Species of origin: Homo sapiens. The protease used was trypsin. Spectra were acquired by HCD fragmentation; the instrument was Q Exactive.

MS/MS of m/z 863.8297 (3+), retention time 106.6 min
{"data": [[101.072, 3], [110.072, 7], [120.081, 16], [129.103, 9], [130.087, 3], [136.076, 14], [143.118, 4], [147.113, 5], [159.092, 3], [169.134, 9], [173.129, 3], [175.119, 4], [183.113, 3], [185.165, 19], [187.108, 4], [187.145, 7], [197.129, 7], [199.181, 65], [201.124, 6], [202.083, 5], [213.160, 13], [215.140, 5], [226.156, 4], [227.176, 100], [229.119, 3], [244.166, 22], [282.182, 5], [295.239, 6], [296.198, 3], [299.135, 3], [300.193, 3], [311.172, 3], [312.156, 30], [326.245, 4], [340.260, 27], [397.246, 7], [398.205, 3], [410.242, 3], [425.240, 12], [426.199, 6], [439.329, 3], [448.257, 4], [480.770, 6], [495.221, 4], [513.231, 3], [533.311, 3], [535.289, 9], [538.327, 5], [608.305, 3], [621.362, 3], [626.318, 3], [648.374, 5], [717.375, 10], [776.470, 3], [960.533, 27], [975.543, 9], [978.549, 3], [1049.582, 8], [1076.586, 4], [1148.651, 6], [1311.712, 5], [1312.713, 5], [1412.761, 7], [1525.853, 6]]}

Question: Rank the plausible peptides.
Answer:
#1 LLIVSNPVDILTYVAW(ox)KISGFPK (good)

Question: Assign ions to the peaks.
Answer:
120.081 → imm. F
129.103 → y1-18
130.087 → y1-17
136.076 → imm. Y
147.113 → y1
159.092 → imm. W
169.134 → PV-28 internal
173.129 → IS-28 internal
183.113 → IS-18 internal
185.165 → IV-28 internal
187.108 → VS internal
187.145 → LT-28 internal
197.129 → PV internal
199.181 → a2
201.124 → IS internal
202.083 → SN internal
213.160 → IV internal
215.140 → LT internal
226.156 → y2-18
227.176 → b2
229.119 → DI internal
244.166 → y2
282.182 → IVS-18 internal
299.135 → SNP internal
300.193 → IVS internal
311.172 → NPV internal
312.156 → PVD internal
326.245 → LIV internal
340.260 → b3
398.205 → VSNP internal
425.240 → PVDI internal
426.199 → NPVD internal
439.329 → b4
448.257 → y4
480.770 → y8-18^2
535.289 → y5
538.327 → PVDIL internal
648.374 → y6
776.470 → y7
960.533 → y8-18
975.543 → y17^2
978.549 → y8
1049.582 → y9
1148.651 → y10
1311.712 → y11
1312.713 → y11 M+1
1412.761 → y12
1525.853 → y13

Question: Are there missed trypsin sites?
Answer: The peptide has 1, after K17.

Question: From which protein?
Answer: L-lactate dehydrogenase A chain (LDHA, P00338), residues 133 to 155.

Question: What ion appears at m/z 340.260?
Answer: The peak at m/z 340.260 is assigned to b3, which represents the first 3 residues (LLI), charge 1+.